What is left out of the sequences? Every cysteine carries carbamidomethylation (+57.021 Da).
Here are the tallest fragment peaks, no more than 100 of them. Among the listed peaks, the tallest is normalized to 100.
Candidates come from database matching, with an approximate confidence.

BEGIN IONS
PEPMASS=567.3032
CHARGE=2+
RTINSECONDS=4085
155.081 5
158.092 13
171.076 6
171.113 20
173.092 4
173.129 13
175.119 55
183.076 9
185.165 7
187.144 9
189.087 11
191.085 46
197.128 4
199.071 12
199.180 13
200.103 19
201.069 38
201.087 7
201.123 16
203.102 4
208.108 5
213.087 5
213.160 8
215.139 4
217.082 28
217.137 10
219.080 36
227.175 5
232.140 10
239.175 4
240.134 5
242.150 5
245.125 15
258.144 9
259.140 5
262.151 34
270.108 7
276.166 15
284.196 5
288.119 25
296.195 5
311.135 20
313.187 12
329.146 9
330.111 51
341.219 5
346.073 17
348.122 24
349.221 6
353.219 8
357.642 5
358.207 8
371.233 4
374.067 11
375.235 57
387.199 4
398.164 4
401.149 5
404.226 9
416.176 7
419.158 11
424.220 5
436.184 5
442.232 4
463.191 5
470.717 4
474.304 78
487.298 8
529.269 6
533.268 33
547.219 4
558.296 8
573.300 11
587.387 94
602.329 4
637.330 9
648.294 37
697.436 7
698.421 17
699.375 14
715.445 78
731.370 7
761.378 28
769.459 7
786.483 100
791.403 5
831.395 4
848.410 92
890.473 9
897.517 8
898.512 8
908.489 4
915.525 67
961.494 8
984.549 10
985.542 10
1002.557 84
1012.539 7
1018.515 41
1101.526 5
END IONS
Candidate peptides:
1. MSEAQLVISR | 99%
Calculated mass: 1132.5910 Da | Error: +0.7 ppm | Matched intensity: 67% | Backbone bonds with an ion: 9 of 9 | Protein match: UDP-N-acetylglucosamine--N-acetylmuramyl-(pentapeptide) pyrophosphoryl-undecaprenol N-acetylglucosamine transferase (murG, Q5LU63) | Protein positions: 255-264 | Organism: Ruegeria pomeroyi | Precursor neutral mass: 1132.592 Da | Residues the ladder does not order: none
Annotation:
158.092: y1-NH3
173.092: int EA-CO
173.129: int IS-CO
175.119: y1
183.076: int EA-H2O
185.165: int LV-CO
189.087: int SE-CO
191.085: a2
199.071: int SE-H2O
200.103: int AQ
201.069: b2-H2O
201.087: int EA
201.123: int IS
213.160: int LV
217.082: int SE
219.080: b2
242.150: int QL
245.125: y2-NH3
262.151: y2
270.108: int SEA-H2O
288.119: int SEA
311.135: int EAQ-H2O
313.187: int AQL
329.146: int EAQ
330.111: b3-H2O
341.219: int QLV
348.122: b3
349.221: y6-H2O++
358.207: y3-NH3
375.235: y3
401.149: b4-H2O
416.176: int SEAQ
419.158: b4
442.232: int EAQL
474.304: y4
547.219: b5
558.296: p-H2O++
587.387: y5
697.436: y6-H2O
698.421: y6-NH3
715.445: y6
769.459: y7-NH3
786.483: y7
897.517: y8-H2O
915.525: y8
984.549: y9-H2O
1002.557: y9

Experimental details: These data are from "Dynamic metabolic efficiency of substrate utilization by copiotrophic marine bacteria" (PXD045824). Organisms in this study: Alteromonas macleodii and Ruegeria pomeroyi DSS-3. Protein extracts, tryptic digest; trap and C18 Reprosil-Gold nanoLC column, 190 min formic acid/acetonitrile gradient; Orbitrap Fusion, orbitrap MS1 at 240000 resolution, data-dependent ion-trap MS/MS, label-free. Sample details: strain: DSS-3; material: cells; medium: glucose + acetate. The protease used was trypsin. Measurements were performed with Orbitrap Fusion as the instrument.